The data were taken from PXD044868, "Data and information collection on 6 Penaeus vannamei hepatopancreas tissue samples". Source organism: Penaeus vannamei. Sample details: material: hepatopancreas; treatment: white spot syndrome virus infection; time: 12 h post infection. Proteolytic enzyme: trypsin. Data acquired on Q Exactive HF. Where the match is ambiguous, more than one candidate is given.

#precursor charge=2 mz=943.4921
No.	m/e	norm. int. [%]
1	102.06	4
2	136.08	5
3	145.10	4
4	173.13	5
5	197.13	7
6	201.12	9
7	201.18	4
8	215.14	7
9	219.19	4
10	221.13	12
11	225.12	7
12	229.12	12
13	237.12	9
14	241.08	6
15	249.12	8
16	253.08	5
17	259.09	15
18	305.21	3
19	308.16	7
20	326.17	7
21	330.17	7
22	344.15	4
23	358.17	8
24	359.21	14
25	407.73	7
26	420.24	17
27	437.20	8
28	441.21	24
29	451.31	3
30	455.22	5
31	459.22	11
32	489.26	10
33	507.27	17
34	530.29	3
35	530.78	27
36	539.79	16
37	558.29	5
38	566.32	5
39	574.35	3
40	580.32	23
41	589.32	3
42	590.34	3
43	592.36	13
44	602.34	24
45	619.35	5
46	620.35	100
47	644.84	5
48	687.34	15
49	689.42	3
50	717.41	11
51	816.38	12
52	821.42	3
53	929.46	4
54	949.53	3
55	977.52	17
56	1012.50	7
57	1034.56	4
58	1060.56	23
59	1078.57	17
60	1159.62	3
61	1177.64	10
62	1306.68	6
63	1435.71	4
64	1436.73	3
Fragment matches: b(3) at 620.35; b(3)-H2O at 602.34; b(7)-H2O at 1060.56; b(7) at 1078.57; b(2) at 507.27; b(6) at 977.52; b(1) at 420.24; int. PPYTVE at 687.34; int. EE at 259.09; a(3) at 592.36; int. TF-CO at 221.13; int. VE at 229.12; int. PPYT at 459.22; b(4) at 717.41; b(2)-H2O at 489.26; b(8) at 1177.64; int. SL at 201.12; y(2) at 237.12; int. TF at 249.12; int. TVE at 330.17; int. LT-H2O at 197.13; int. LT at 215.14; int. EE-H2O at 241.08; b(9) at 1306.68; int. PPYTV at 558.29; immonium Y at 136.08; int. SL-CO at 173.13; immonium E at 102.06; b(8)-H2O at 1159.62; a(6) at 949.53
Assignment: [iTRAQ8plex]-DSLPPYTVEELTFA
Conf.: 0.99
Modified residues: an iTRAQ 8-plex tag on the N-terminus
Intensity explained: 63%
Cleavages seen: 9 of 13
Specificity: one end was not made by the enzyme
Order not shown by the fragments: P5-Y6, E10-T12, F13-A14